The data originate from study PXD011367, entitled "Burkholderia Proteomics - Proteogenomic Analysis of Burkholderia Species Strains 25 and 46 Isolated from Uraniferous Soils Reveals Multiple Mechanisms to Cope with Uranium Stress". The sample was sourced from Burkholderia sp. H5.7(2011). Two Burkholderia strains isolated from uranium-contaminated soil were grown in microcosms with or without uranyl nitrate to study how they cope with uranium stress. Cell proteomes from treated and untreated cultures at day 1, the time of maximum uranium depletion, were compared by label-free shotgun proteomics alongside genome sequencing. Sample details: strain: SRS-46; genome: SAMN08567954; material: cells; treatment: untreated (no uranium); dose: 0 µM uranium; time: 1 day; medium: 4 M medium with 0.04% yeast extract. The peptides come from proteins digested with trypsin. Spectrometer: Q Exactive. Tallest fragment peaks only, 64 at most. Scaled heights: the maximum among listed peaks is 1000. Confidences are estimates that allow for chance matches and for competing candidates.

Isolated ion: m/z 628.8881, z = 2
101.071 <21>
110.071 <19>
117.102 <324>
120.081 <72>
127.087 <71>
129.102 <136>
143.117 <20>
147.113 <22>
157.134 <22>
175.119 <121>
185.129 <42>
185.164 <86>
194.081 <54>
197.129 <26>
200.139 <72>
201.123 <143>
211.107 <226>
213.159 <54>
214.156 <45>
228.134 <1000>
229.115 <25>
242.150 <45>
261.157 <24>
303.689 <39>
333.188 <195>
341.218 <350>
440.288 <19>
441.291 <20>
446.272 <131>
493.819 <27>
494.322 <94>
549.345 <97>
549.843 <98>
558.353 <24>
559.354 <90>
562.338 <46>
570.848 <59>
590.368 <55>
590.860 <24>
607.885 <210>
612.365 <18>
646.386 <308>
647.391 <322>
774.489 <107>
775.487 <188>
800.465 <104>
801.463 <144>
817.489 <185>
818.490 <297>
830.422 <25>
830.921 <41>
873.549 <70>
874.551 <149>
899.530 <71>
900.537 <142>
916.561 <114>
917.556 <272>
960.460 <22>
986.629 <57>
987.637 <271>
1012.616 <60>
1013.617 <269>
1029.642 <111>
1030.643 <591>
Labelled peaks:
immonium Q 101.071
y1 175.119
a2 200.139
b2-17 211.107
b2 228.134
y3 333.188
b3 341.218
b4 440.288
y4 446.272
y5 559.354
y6 646.386
y7-17 800.465
y7 817.489
y8-17 899.530
y8 916.561
y9-17 1012.616
y9 1029.642
Likeliest peptide: VQLVK[Carbamyl]SLIGTR (0.90)
Calculated mass: 1255.7612 Da
Share of listed intensity explained: 39%
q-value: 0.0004
Neutral mass: 1255.762 Da
Residues the ladder does not order: V1-Q2, G9-T10